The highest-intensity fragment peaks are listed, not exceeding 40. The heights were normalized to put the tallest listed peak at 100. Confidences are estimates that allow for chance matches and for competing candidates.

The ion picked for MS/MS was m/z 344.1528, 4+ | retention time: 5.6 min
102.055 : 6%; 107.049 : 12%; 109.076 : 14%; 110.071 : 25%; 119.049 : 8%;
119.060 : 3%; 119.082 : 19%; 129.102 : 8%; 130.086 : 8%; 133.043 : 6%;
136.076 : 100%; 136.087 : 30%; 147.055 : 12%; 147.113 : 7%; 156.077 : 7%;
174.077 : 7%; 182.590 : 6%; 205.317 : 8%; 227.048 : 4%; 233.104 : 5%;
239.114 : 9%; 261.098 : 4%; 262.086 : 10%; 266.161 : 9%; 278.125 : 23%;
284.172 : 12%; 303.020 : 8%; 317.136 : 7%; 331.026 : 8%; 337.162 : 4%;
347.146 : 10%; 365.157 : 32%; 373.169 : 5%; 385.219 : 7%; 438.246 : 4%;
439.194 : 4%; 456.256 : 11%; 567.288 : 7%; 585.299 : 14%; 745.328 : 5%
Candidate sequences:
- [Delta:H(2)C(2)]-HNSYTC[Carbamidomethyl]EATHK (confidence 0.80)
Precursor neutral mass: 1372.582 Da
Ions assigned: 102.055 -> E immonium, 110.071 -> H immonium, 129.102 -> y1-H2O, 130.086 -> y1-NH3, 133.043 -> C(cam) immonium, 136.076 -> Y immonium, 136.087 -> a1, 147.113 -> y1, 174.077 -> b3-H2O^2, 239.114 -> internal TH, 261.098 -> b2-NH3, 262.086 -> internal TC[Carbamidomethyl], 266.161 -> y2-H2O, 278.125 -> b2, 284.172 -> y2, 337.162 -> a3, 347.146 -> b3-H2O, 365.157 -> b3, 373.169 -> y6^2, 385.219 -> y3, 438.246 -> y4-H2O, 439.194 -> internal EATH, 456.256 -> y4, 567.288 -> y5-H2O, 585.299 -> y5, 745.328 -> y6

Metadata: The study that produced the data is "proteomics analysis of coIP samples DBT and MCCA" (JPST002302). The sample was taken from Mus musculus. Sample details: genotype: wild type; treatment: IgG control pull-down. Digested with trypsin. Fragmentation was carried out by HCD, with Q Exactive as the instrument.